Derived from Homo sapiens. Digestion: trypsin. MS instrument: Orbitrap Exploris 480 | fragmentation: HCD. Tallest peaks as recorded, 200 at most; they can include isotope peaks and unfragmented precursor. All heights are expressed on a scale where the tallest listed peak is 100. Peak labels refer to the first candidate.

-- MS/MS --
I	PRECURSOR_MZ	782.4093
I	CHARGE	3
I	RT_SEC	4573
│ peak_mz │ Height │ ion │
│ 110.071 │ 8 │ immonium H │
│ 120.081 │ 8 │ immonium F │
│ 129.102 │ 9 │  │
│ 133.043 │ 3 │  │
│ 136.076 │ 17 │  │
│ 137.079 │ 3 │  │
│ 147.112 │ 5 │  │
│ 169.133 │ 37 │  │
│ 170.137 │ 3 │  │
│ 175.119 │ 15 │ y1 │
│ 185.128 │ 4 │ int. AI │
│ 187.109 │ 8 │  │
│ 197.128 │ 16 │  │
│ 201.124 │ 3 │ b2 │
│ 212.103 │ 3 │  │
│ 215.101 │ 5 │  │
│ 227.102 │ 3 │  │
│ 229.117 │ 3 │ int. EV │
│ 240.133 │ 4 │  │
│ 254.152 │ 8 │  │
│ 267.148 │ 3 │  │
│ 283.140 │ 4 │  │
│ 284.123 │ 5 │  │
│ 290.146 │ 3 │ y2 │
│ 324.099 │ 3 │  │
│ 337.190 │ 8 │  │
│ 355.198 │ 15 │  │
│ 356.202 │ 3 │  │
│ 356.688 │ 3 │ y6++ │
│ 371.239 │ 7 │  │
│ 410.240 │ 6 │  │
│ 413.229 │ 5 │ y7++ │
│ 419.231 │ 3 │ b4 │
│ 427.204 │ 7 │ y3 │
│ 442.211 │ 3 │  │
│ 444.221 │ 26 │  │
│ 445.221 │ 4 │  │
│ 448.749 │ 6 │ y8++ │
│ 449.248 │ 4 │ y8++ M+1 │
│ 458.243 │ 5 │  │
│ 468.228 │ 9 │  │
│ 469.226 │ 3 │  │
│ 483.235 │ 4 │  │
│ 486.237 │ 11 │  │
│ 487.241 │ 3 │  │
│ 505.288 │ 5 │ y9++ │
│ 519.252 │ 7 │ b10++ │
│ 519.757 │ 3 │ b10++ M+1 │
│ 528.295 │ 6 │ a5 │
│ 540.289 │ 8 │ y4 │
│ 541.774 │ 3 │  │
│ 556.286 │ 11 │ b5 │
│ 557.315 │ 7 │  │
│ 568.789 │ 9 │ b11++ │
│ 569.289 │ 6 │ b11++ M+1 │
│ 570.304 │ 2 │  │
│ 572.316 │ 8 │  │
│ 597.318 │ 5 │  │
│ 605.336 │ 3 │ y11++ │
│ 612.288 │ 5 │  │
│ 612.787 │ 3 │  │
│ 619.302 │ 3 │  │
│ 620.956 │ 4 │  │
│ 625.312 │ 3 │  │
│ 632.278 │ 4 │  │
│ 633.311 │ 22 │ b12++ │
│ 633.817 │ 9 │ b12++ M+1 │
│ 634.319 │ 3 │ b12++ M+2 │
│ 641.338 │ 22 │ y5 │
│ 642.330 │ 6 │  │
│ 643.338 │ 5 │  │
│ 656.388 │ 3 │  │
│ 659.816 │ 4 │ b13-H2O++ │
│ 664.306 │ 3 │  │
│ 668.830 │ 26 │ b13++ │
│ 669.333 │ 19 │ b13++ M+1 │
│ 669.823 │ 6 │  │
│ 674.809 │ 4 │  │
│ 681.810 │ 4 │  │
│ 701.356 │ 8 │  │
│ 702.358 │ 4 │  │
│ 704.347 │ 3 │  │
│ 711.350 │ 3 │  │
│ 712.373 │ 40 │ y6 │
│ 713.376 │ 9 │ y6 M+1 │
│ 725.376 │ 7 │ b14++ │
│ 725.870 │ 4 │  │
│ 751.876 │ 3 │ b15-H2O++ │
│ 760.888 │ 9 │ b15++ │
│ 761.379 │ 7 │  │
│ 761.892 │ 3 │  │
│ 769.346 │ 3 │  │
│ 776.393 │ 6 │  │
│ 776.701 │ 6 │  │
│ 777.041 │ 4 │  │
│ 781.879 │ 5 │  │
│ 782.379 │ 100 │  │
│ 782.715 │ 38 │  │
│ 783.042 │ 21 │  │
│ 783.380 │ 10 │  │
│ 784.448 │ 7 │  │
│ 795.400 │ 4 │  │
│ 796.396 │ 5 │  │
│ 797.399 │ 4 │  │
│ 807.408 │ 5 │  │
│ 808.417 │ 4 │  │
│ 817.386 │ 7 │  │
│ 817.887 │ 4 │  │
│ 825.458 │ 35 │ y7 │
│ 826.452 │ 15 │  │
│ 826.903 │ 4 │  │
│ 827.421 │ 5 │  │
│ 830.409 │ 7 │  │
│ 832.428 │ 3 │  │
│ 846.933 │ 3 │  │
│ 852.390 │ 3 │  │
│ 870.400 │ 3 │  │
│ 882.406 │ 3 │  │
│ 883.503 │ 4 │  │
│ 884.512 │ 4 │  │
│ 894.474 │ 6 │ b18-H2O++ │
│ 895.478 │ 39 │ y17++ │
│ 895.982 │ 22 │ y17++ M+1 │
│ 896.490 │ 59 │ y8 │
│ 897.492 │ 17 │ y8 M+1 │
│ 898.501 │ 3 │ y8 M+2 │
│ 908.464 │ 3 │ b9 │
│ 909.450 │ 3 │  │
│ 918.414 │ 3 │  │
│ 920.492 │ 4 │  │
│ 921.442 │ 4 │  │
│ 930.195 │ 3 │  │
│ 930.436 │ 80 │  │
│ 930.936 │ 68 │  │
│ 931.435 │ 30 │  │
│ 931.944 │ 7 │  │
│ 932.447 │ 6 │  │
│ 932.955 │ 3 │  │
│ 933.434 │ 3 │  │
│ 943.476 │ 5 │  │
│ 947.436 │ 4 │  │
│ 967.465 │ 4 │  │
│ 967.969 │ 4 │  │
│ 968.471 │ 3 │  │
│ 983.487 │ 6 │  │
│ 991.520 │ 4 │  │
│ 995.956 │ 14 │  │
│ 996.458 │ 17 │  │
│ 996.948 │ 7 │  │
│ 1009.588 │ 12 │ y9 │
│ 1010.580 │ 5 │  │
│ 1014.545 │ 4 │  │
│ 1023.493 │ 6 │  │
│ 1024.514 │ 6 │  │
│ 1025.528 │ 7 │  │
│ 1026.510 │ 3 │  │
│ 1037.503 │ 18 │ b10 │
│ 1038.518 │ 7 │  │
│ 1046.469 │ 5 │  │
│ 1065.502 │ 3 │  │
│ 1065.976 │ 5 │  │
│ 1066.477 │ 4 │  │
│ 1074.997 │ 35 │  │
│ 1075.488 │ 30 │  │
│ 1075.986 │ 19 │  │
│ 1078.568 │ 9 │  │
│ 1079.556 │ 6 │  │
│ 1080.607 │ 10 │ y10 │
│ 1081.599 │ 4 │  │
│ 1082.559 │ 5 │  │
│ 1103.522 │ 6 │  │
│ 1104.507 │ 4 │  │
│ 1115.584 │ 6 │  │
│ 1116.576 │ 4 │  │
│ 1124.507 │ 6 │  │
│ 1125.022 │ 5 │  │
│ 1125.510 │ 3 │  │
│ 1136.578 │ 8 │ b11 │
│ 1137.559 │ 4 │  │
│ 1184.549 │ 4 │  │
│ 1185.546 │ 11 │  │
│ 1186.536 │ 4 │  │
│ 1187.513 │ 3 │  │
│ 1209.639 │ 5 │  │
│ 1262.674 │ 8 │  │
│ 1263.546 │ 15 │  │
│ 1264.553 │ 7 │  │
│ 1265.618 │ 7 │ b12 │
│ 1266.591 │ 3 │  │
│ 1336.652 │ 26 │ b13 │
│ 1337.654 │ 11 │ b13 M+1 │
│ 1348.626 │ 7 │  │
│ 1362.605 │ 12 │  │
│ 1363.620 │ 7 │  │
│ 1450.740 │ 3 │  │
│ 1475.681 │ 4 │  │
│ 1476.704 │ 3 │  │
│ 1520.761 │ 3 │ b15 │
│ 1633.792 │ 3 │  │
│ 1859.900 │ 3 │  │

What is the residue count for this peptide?
The peptide has 22 residues.

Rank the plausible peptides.
LSFAHPPSAEVEAIALATLHDR
Est. probability: 99%